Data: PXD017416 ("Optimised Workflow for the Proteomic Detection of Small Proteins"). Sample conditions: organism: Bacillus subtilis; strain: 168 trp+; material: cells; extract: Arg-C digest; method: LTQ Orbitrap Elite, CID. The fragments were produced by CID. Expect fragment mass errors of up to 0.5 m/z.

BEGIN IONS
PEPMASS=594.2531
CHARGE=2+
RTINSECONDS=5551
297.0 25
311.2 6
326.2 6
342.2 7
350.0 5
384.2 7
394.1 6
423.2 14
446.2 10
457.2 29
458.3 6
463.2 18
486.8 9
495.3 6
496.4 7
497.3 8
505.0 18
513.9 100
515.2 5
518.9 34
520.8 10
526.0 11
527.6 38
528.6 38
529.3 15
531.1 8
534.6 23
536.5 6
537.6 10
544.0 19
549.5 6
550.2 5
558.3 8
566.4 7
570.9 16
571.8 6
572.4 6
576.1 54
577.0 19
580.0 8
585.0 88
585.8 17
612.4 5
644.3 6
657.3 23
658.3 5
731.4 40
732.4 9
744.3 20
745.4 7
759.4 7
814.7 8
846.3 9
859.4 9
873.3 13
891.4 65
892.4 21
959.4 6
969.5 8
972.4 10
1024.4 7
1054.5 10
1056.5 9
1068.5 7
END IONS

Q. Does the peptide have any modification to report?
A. None.

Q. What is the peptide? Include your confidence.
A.
  YDQHLSFYD: 0.99

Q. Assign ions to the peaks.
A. 297.0: y_2, 446.2: b_7++ or y_7-H2O++, 531.1: y_4, 585.0: precursor-H2O++, 644.3: y_5, 657.3: b_5, 658.3: b_5 isotope, 744.3: b_6, 745.4: b_6 isotope, 873.3: b_7-H2O, 891.4: b_7, 1024.4: y_8, 1054.5: b_8

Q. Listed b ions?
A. b5, b6, b7 and b8.

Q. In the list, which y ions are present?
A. y2, y4, y5 and y8.

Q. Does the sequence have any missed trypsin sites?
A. Missed cleavages: none.

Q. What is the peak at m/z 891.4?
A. You are looking at b_7 at m/z 891.4, which corresponds to the first 7 residues (YDQHLSF), charge 1+.